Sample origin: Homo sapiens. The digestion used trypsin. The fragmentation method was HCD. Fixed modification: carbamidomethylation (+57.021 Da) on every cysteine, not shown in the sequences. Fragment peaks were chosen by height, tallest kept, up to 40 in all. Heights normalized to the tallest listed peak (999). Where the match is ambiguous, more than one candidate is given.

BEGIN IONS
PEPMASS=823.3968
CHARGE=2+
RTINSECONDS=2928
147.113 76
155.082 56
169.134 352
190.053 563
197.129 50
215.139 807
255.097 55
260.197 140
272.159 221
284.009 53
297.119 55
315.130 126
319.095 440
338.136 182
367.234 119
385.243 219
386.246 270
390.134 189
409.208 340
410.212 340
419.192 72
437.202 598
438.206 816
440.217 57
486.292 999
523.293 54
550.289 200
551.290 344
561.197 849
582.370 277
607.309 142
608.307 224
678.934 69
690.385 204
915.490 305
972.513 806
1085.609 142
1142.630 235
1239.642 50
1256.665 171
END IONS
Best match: [Acetyl]-M[Oxidation]EANGLGPQGFPELK
Estimated probability: 0.99
Other candidates: n/a
Share of listed intensity explained: 48%
Observed mass: 1644.779 Da
Assigned peaks: 147.11 is y1; 260.20 is y2; 486.29 is y4; 690.39 is y6; 915.49 is y8; 972.51 is y9; 1085.61 is y10; 1142.63 is y11; 1256.67 is y12; 190.05 is b1; 319.10 is b2; 390.13 is b3; 561.20 is b5; 1239.64 is y12-17; 255.10 is b2-64; 155.08 is int. GP; 297.12 is int. EAN-18; 315.13 is int. EAN